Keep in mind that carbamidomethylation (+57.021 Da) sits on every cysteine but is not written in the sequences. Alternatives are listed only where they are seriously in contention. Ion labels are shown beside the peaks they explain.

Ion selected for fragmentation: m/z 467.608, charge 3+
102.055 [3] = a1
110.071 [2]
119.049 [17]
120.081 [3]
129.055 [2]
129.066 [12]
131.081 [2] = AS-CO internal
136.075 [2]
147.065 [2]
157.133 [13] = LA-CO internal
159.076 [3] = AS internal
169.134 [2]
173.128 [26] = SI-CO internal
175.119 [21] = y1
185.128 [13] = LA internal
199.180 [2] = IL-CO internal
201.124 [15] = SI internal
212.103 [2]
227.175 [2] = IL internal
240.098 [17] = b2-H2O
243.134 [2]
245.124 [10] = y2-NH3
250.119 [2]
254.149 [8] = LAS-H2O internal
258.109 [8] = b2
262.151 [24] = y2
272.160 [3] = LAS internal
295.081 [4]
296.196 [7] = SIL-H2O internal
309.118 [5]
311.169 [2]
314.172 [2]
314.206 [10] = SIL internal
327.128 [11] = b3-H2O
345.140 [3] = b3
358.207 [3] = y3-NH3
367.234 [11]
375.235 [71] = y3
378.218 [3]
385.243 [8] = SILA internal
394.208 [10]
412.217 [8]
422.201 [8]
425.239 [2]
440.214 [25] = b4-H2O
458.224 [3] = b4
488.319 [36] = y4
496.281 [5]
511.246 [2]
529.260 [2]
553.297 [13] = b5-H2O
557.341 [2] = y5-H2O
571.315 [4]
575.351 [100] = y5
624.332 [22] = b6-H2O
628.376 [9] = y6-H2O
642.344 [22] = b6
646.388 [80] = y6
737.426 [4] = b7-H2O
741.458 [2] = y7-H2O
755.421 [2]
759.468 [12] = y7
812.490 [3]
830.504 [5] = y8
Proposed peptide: EQSILALASLLSR
Match confidence: 99%
Alternatives: none
Cleavages seen: 11 of 12
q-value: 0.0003
Source protein: PCI domain-containing protein (NEMVEDRAFT_v1g219029, A7SXG5)
Observed mass: 1399.802 Da
Order not fixed by the main ion series: E1-Q2

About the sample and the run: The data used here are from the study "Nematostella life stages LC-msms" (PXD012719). Organism of origin: Nematostella vectensis. Protease: trypsin. Instrument: Q Exactive. Fragments with a clear isotope pattern were recalculated as singly charged ions.